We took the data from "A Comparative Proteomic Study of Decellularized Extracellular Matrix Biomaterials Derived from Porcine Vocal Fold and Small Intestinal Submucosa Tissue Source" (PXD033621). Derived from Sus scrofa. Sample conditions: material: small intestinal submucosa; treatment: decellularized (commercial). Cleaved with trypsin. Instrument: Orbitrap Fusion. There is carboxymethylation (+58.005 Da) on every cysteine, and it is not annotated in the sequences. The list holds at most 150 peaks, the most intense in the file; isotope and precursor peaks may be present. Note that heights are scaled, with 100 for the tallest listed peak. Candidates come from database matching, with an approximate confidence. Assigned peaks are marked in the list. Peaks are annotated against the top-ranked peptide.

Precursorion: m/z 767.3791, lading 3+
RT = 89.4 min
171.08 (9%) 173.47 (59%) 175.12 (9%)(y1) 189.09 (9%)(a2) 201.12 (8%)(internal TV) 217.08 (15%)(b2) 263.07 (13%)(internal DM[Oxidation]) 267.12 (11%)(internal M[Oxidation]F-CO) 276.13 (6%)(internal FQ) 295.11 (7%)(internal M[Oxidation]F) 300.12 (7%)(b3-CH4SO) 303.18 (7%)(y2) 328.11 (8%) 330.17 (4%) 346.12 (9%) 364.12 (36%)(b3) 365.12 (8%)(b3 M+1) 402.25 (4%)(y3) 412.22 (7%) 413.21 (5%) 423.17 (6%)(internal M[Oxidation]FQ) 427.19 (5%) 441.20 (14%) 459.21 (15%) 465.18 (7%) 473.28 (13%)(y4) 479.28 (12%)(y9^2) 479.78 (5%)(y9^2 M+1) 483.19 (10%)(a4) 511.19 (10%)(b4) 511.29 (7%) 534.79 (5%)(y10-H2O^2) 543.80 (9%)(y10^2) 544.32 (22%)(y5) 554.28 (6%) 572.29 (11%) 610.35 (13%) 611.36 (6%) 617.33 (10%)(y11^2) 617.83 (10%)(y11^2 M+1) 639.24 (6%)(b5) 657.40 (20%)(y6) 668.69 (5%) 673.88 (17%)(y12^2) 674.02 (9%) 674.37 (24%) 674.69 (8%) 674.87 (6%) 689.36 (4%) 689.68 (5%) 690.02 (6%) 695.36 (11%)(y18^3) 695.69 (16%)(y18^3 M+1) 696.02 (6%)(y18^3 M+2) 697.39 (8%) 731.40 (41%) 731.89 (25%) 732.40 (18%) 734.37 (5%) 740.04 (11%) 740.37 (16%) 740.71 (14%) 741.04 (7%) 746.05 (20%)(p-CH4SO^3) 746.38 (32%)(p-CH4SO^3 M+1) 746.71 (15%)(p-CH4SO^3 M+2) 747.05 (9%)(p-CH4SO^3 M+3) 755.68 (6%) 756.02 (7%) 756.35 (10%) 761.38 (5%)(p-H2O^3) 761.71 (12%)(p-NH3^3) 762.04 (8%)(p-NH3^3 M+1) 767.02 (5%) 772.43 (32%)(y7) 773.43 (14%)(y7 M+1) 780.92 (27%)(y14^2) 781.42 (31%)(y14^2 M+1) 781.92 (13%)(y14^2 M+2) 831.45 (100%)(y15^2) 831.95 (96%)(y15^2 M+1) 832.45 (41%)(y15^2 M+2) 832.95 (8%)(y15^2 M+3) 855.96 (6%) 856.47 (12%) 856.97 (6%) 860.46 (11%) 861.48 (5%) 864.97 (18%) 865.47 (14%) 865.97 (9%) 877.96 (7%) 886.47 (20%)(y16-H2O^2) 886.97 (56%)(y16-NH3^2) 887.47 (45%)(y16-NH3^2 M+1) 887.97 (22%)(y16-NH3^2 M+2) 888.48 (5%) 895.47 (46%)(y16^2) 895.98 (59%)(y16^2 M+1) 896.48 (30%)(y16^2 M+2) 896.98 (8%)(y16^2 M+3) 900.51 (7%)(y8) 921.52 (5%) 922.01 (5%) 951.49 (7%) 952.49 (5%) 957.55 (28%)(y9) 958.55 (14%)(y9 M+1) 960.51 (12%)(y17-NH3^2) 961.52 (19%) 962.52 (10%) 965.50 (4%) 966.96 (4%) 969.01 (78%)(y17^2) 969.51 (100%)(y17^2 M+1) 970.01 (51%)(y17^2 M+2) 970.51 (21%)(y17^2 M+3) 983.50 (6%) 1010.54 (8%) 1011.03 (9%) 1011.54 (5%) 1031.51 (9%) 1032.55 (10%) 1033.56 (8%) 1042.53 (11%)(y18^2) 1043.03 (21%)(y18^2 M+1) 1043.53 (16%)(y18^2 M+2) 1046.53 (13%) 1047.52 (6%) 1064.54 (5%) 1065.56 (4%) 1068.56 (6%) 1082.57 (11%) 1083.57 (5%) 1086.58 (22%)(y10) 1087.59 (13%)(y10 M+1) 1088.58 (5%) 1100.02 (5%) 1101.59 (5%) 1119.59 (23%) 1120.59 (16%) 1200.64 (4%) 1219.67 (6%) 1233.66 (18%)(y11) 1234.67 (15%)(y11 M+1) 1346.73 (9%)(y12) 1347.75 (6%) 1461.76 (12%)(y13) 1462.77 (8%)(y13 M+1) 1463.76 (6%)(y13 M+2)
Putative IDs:
* TDM[Oxidation]FQTVDLFEGKDLAAVQR - very strong
Modified residues: oxidation on M3; Molecular formula: C100H158N26O34S; Calculated monoisotopic mass: 2299.1154 Da; Error: +0.0 ppm; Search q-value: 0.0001; Measured neutral mass: 2299.115 Da; Order not shown by the fragments: T1-D2